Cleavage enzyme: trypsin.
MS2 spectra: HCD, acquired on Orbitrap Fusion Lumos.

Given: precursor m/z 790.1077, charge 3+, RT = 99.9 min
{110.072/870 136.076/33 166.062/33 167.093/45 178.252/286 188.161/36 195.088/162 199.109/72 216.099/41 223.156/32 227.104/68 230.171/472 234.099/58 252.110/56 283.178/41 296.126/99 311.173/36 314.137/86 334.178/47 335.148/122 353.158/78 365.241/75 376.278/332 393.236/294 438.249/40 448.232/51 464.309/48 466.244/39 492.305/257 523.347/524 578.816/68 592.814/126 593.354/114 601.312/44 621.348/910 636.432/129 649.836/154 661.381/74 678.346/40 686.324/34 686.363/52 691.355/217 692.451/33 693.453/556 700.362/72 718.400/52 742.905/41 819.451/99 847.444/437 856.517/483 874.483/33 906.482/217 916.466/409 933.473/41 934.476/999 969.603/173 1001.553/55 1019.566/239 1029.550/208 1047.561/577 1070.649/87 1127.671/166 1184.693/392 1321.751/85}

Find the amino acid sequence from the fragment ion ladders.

The precursor m/z of 790.1077 at charge 3+ translates to a neutral mass of 2367.301 Da.

y series, reading in from the C-terminus, initial value water plus a proton (19.018):
y1 376.278: +357.260 = K(+229.16)
y2 523.347: +147.069 = F
y3 636.432: +113.085 = L/I
y4 693.453: +57.021 = G
y5 856.517: +163.064 = Y
y6 969.603: +113.086 = L/I
y7 1070.649: +101.046 = T
y8 1127.671: +57.022 = G
y9 1184.693: +57.022 = G
y10 1321.751: +137.058 = H
How far from the last y ion to MH+? 1046.56 = a stretch that the mass alone does not identify

b ladder (N-terminus first), start = proton (1.007):
b1 393.236: +392.229 = Y with the terminal +229.16
b2 492.305: +99.069 = V
b3 621.348: +129.043 = E
b4 718.400: +97.052 = P
b5 847.444: +129.044 = E
b6 934.476: +87.032 = S
b7 1047.561: +113.085 = L/I

Answer: the peptide is [TMT6plex]-YVEPESIHGGTLYGIFK[TMT6plex], with calculated mass 2367.288 Da. Telling L from I takes more than these masses.

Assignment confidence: 99%
Assignments:
376.278,y1
523.347,y2
636.432,y3
693.453,y4
856.517,y5
969.603,y6
1070.649,y7
1127.671,y8
1184.693,y9
1321.751,y10
661.381,y10^2+
874.483,y14^2+
393.236,b1
492.305,b2
621.348,b3
718.400,b4
847.444,b5
934.476,b6
1047.561,b7
592.814,b8^2+
649.836,b10^2+
700.362,b11^2+
916.466,b6-H2O
1029.550,b7-H2O
691.355,b11-H2O^2+
365.241,a1
464.309,a2
593.354,a3
819.451,a5
906.482,a6
1019.566,a7
167.093,HG-CO internal
195.088,HG internal
199.109,EP-CO internal
216.099,GGT internal
227.104,EP internal
252.110,HGG internal
296.126,PES-H2O internal
314.137,PES internal
334.178,LYG internal
353.158,HGGT internal
110.072,immonium H
136.076,immonium Y
230.171,tag ion